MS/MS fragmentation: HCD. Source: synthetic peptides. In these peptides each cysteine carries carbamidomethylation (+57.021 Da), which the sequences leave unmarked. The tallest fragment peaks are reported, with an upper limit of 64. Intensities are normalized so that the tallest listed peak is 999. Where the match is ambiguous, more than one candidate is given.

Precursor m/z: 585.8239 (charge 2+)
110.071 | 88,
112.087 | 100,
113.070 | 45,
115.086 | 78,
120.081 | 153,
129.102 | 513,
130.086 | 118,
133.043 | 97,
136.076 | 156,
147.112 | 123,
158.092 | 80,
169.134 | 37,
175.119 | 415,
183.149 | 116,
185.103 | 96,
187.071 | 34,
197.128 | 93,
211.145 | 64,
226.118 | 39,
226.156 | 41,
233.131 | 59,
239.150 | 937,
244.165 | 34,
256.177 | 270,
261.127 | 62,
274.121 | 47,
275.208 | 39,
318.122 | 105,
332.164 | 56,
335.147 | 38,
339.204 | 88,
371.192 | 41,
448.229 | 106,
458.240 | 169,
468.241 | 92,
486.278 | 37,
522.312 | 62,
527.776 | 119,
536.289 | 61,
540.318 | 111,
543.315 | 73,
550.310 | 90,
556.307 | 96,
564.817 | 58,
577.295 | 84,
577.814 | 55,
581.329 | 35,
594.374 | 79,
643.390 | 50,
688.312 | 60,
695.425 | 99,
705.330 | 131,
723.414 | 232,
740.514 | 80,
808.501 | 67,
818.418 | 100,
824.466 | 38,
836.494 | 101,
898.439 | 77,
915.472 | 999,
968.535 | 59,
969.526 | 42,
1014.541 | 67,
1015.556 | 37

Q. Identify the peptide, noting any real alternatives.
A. VRPLQELCR
Assignment confidence: confident

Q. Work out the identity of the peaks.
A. 112.087 imm. R-NH3, 133.043 imm. C(cam), 158.092 y1-NH3, 175.119 y1, 183.149 internal PL-CO, 211.145 internal PL, 239.150 b2-NH3, 256.177 b2, 274.121 internal LC, 318.122 y2-NH3, 335.147 y2, 339.204 internal PLQ, 371.192 internal LQE, 448.229 y3, 458.240 y7^2, 468.241 internal PLQE, 527.776 y8-NH3^2, 536.289 y8^2, 581.329 internal PLQEL, 594.374 b5, 688.312 y5-NH3, 705.330 y5, 723.414 b6, 808.501 a7, 818.418 y6, 836.494 b7, 898.439 y7-NH3, 915.472 y7